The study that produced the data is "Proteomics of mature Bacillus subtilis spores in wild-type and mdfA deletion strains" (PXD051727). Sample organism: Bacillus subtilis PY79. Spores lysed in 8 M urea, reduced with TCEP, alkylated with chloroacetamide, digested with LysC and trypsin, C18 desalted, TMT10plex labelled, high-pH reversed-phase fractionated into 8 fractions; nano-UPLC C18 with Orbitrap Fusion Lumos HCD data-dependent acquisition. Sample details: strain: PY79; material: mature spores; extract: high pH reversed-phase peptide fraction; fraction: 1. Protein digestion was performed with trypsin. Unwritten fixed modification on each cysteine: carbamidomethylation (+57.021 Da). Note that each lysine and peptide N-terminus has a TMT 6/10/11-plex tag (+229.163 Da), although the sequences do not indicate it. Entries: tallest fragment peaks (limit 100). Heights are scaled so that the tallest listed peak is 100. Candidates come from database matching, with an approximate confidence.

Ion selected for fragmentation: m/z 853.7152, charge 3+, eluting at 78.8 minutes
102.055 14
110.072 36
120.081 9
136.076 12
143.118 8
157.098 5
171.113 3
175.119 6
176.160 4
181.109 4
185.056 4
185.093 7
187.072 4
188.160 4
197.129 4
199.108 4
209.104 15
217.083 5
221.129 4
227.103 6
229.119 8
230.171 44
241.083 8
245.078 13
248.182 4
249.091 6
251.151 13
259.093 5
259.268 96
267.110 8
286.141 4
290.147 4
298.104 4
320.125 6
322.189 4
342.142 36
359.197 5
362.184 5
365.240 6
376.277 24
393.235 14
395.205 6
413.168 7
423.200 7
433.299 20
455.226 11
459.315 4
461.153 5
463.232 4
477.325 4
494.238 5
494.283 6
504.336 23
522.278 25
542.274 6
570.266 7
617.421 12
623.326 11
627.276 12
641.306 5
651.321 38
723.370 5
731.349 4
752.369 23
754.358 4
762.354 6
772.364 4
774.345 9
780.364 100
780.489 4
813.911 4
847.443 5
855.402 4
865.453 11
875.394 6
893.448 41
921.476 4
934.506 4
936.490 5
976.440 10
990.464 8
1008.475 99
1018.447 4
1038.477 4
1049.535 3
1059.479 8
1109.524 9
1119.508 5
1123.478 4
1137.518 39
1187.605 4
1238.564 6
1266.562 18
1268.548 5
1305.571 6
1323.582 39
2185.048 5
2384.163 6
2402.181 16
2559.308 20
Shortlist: {"YEEELDEEGIM[+15.9949]TTFGDLHAD": "99%"}
Formula: C107[13C]4H164N23[15N]O43S
Precursor error: +1.1 ppm
Intensity explained: 67%
Cleavages seen: 16 of 19
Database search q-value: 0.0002
Protein: Uncharacterized protein YteA (yteA, P42408)
Taxon: Bacillus subtilis
Measured neutral mass: 2558.124 Da
Order taken from the database: G15-D16, H18-D20
Marked peaks: 102.055 -> immonium E, 110.072 -> immonium H, 120.081 -> immonium F, 136.076 -> immonium Y, 143.118 -> internal GI-CO, 171.113 -> internal GI, 181.109 -> internal HA-CO, 187.072 -> y2-H2O, 209.104 -> internal HA, 217.083 -> internal DE-CO, 229.119 -> internal LD, 230.171 -> whole tag, 241.083 -> internal EE-H2O, 245.078 -> internal DE, 249.091 -> internal M[+15.9949]T, 251.151 -> internal LH, 259.093 -> internal EE, 286.141 -> internal GDL, 320.125 -> internal FGD, 322.189 -> internal LHA, 342.142 -> y3, 365.240 -> a1, 393.235 -> b1, 423.200 -> internal GDLH, 455.226 -> y4, 494.283 -> a2, 522.278 -> b2, 623.326 -> a3, 627.276 -> y6, 651.321 -> b3, 752.369 -> a4, 762.354 -> b4-H2O, 774.345 -> y7, 780.364 -> b4, 865.453 -> a5, 875.394 -> y8, 893.448 -> b5, 976.440 -> y9, 990.464 -> b6-H2O, 1008.475 -> b6, 1059.479 -> y10-CH4SO, 1109.524 -> a7, 1119.508 -> b7-H2O, 1123.478 -> y10, 1137.518 -> b7, 1238.564 -> a8, 1266.562 -> b8, 1305.571 -> b9-H2O, 1323.582 -> b9